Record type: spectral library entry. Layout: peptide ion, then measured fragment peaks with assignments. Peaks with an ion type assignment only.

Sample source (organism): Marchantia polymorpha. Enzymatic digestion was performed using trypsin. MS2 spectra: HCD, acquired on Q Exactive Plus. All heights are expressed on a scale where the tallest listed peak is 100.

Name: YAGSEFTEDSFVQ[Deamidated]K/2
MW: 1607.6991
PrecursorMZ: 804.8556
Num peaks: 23
120.08 28 F immonium
129.10 31 y1-H2O
130.09 11 y1-NH3
136.08 100 Y immonium
147.11 21 y1
207.11 71 a2
216.10 16 internal AGS
235.11 49 b2
256.09 13 internal GSE-H2O
258.14 11 y2-H2O
274.10 10 internal GSE
276.15 10 y2
292.13 20 b3
375.22 9 y3
490.19 11 b5-H2O
609.32 15 y5
724.35 13 y6
795.85 9 parent-H2O++
853.39 23 y7
954.43 46 y8
1101.51 45 y9
1317.58 11 y11
1374.60 38 y12
How sure: high

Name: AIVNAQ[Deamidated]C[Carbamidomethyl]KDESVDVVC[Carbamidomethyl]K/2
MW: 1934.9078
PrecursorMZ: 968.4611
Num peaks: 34
129.10 13 y1-H2O
130.09 7 y1-NH3
133.04 9 C(cam) immonium
147.11 14 y1
157.13 22 a2
185.13 41 b2
260.11 6 internal VC[Carbamidomethyl]
284.20 12 b3
285.16 7 internal VNA
289.13 12 y2-H2O
307.14 100 y2
398.24 7 b4
406.21 49 y3
469.28 7 b5
505.28 22 y4
598.32 9 b6
620.31 19 y5
716.32 22 b13++
769.84 10 y13++
806.40 9 y7
826.86 29 y14++
876.39 36 y15++
935.45 16 y8
1001.47 13 b9
1032.46 7 y9-H2O
1050.47 14 y9
1178.57 12 y10
1316.61 6 b12
1431.64 20 b13
1467.64 13 y12
1530.71 8 b14
1538.66 13 y13
1629.78 9 b15
1652.74 9 y14
How sure: high